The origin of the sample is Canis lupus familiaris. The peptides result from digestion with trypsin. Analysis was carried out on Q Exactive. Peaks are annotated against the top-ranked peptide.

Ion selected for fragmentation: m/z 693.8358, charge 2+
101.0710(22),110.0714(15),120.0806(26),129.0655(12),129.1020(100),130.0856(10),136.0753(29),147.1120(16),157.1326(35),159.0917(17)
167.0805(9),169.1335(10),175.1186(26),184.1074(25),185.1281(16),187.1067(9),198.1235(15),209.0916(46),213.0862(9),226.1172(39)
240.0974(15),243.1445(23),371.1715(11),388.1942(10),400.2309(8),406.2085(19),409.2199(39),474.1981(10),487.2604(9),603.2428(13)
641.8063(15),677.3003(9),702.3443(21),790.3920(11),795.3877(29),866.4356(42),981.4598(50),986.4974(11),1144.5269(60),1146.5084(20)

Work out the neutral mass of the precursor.
It is 1385.657 Da, since (m/z − 1.00728) × 2 gives that value.

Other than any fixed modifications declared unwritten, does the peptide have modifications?
No modifications to list.

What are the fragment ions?
imm F (120.0806) | imm Y (136.0753) | int AI-CO (157.1326) | y1 (175.1186) | int AI (185.1281) | b2-NH3 (226.1172) | b2 (243.1445) | b3-H2O (388.1942) | b3 (406.2085) | y3 (409.2199) | y8 (866.4356) | y9 (981.4598) | y10 (1144.5269)

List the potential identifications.
NKYDASAIDFSR
ID confidence: confident

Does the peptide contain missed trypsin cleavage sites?
1: after K2.

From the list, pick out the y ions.
y1, y3, y8, y9 and y10.

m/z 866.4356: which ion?
The ion observed at m/z 866.4356 is y8. It represents the last 8 residues (ASAIDFSR), charge 1+.

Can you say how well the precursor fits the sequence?
The expected m/z is 693.8360, making the error -0.4 ppm.